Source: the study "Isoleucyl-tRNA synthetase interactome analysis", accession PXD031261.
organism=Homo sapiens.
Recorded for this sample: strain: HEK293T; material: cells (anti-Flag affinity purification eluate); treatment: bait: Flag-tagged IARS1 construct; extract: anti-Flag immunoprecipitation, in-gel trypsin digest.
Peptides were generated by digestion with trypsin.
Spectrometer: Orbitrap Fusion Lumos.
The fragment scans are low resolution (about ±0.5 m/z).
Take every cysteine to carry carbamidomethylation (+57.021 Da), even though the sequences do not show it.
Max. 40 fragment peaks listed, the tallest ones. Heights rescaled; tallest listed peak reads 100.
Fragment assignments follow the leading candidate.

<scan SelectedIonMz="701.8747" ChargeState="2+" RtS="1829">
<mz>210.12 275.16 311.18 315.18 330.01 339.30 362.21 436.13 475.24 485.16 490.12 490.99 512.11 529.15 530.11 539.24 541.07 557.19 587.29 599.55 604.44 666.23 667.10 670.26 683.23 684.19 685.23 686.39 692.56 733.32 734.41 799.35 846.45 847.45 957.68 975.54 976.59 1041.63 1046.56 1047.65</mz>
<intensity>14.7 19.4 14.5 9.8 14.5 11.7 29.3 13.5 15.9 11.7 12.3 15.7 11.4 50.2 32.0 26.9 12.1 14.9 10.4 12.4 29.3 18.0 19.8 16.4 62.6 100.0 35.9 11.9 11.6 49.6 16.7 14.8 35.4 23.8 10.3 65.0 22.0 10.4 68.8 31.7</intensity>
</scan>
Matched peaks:
1046.56 → y10
975.54 → y9
733.32 → y7
846.45 → y8
1047.65 → y10 13C
362.21 → y4
604.44 → y6
539.24 → b6-H2O
847.45 → y8 13C
976.59 → y9 13C
275.16 → y3
734.41 → y7 13C
670.26 → b7
475.24 → y5
557.19 → b6
799.35 → b8
339.30 → b4-H2O
587.29 → y6-NH3
1041.63 → b10
Proposed sequence: IGSVAELEELSGAK [near certain, 99%]
Elemental formula: C60H103N15O23
Precursor mass error: -0.2 ppm
Intensity explained: 51%
Peptide ends: one end was not made by the enzyme
Order not shown by the fragments: I1-V4, G12-K14